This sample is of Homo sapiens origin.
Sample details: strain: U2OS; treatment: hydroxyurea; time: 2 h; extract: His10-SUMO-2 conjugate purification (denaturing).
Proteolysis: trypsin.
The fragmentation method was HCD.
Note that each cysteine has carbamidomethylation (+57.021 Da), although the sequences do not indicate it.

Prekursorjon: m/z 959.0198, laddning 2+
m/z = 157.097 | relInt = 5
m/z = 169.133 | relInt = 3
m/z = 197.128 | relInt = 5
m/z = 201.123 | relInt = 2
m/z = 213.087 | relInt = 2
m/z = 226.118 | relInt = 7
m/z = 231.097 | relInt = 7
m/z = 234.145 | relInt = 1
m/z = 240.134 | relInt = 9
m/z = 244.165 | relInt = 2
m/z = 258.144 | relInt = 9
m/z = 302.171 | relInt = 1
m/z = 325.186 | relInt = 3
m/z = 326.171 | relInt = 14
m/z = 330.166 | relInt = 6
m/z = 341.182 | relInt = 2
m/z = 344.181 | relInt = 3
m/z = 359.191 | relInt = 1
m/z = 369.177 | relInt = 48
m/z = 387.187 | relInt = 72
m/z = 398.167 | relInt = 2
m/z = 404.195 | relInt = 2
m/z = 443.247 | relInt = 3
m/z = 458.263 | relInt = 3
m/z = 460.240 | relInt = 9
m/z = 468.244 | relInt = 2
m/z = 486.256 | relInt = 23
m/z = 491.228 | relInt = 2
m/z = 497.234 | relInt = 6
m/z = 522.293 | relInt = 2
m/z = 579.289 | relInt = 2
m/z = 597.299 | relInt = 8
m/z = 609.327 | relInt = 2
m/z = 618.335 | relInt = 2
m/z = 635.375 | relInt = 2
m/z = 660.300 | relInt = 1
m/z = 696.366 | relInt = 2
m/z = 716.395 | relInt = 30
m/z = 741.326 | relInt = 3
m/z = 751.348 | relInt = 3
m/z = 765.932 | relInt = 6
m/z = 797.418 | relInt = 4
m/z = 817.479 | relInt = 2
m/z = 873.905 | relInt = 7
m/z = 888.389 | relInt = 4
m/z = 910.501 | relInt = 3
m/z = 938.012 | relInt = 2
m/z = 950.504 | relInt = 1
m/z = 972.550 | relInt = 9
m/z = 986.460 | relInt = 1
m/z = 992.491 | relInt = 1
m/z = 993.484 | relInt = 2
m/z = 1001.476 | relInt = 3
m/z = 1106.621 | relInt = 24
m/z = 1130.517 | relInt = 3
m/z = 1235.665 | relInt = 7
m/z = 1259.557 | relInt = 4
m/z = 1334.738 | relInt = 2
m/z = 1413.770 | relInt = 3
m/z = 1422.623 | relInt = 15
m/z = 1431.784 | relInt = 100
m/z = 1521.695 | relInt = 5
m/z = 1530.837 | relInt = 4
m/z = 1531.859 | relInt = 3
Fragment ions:
234.145  y2 +SK
460.240  y4 +PE
597.299  y5 +H
696.366  y6 +V
797.418  y7 +T
910.501  y8 +L
1106.621  y10 +PV
1235.665  y11 +E
618.335  y11^2
1334.738  y12 +V
1431.784  y13 +P
716.395  y13^2
765.932  y14^2 +V
157.097  b1 +(+43.01)-L
258.144  b2 +T
387.187  b3 +E
486.256  b4 +V
579.289  y5-H2O
609.327  y11-H2O^2
1413.770  y13-H2O
240.134  b2-H2O
369.177  b3-H2O
468.244  b4-H2O
359.191  a3
458.263  a4
950.504  prec-NH3^2
169.133  VP-CO internal
197.128  VP internal
201.123  TV internal
213.087  TE-H2O internal
231.097  TE internal
326.171  EVP internal
330.166  TEV internal
522.293  PVEPV internal
635.375  PVEPVL internal
Match: (+43.01)-LTEVPVEPVLTVHPESK (prob. 99%)
Chemical formula: C86H141N21O28
Backbone bonds with an ion: 13 of 16
Source protein: Pinin (PNN, Q9H307)
Location: 537-553
Protein's organism: Homo sapiens
Neutral mass: 1916.025 Da
Order taken from the database: P8-V9, P14-E15, S16-K17